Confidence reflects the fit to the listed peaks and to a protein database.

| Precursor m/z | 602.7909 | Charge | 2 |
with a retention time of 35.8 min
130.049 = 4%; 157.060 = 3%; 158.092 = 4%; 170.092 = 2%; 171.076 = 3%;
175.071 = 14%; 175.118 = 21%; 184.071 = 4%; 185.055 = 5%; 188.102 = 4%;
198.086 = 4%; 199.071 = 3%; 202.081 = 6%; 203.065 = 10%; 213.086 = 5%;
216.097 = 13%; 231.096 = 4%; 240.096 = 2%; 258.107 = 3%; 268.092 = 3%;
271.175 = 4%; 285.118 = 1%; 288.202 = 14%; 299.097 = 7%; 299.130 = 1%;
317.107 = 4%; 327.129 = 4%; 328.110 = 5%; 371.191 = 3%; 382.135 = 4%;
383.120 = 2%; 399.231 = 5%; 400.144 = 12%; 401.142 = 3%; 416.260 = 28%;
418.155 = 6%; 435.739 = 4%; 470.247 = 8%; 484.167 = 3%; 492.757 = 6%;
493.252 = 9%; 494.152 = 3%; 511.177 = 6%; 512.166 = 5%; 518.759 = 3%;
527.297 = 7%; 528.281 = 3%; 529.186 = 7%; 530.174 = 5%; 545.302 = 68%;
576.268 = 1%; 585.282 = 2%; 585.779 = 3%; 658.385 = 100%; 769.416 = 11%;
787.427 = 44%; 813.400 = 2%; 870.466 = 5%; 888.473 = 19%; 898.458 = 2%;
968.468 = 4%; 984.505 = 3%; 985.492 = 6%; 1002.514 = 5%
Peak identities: 175.12 (y1 +R); 288.20 (y2 +L); 416.26 (y3 +Q); 545.30 (y4 +E); 658.39 (y5 +I); 787.43 (y6 +Q[+0.9840]); 888.47 (y7 +T); 1002.51 (y8 +N); 203.07 (b2 +DS); 317.11 (b3 +N); 418.16 (b4 +T); 158.09 (y1-NH3); 271.18 (y2-NH3); 399.23 (y3-NH3); 528.28 (y4-NH3); 769.42 (y6-H2O); 870.47 (y7-H2O); 435.74 (y7-H2O^2); 984.51 (y8-H2O); 985.49 (y8-NH3); 492.76 (y8-H2O^2); 493.25 (y8-NH3^2); 185.06 (b2-H2O); 299.10 (b3-H2O); 400.14 (b4-H2O); 529.19 (b5-H2O); 530.17 (b5-NH3); 175.07 (a2); 184.07 (int. SN-H2O); 188.10 (int. NT-CO); 198.09 (int. NT-H2O); 202.08 (int. SN); 213.09 (int. TQ[+0.9840]-H2O); 216.10 (int. NT); 231.10 (int. TQ[+0.9840]); 240.10 (int. EQ-H2O); 258.11 (int. EQ); 371.19 (int. IEQ)
Ranked matches: {"DSNTQ[+0.9840]IEQLR": "99%"}
Mods: deamidation on Q5 | Calculated mass: 1203.5731 Da | Matched intensity: 84% | Bonds covered: 8 of 9 | Precursor neutral mass: 1203.567 Da | Stretches of unproven order: D1-S2

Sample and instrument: Material from Homo sapiens was analysed. The sample was digested using trypsin. The method of fragmentation was HCD.